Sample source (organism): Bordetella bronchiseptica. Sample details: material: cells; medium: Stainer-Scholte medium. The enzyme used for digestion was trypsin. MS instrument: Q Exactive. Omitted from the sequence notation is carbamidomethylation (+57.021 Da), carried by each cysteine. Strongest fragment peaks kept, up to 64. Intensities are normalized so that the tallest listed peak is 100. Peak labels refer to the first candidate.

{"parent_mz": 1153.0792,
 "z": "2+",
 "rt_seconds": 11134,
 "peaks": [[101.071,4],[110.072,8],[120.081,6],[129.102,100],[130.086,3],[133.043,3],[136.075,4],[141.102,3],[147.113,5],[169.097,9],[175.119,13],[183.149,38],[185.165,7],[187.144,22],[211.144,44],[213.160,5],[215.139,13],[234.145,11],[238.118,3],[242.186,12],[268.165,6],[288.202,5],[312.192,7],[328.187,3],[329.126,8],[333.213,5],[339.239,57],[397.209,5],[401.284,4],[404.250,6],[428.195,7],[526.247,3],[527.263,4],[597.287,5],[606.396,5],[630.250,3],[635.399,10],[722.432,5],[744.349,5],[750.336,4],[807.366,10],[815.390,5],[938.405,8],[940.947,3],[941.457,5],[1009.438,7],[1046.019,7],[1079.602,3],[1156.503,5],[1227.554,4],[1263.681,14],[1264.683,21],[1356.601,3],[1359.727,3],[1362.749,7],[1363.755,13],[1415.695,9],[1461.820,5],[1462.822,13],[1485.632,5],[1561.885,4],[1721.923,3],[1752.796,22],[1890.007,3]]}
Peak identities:
mz,ion
120.081,imm(F)
129.102,y1-18
130.086,y1-17
133.043,imm(C(cam))
147.113,y1
187.144,a2
215.139,b2
234.145,y2
268.165,internal-PAV
312.192,b3
333.213,y3
339.239,internal-PLK
397.209,internal-PAVE
404.250,y4
526.247,internal-PAVEE
597.287,internal-PAVEEA
606.396,internal-PLKPAV
807.366,y8
938.405,y9
940.947,y18^2
1009.438,y10
1046.019,y20^2
1156.503,y11
1227.554,y12
1356.601,y13
1485.632,y14
1752.796,y17
Best candidate: TIPLKPAVEEAFAMGGCEAVSK
Confidence: 0.99
Mods: only the fixed ones
Elemental formula: C101H165N25O32S2
Explained intensity: 52%
Cleavages seen: 15 of 21
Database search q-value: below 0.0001
From protein: Acetyl-coenzyme A synthetase (acs, A0ABR4RKC6)
Order not fixed by the main ion series: T1-I2, P6-V8, G15-E18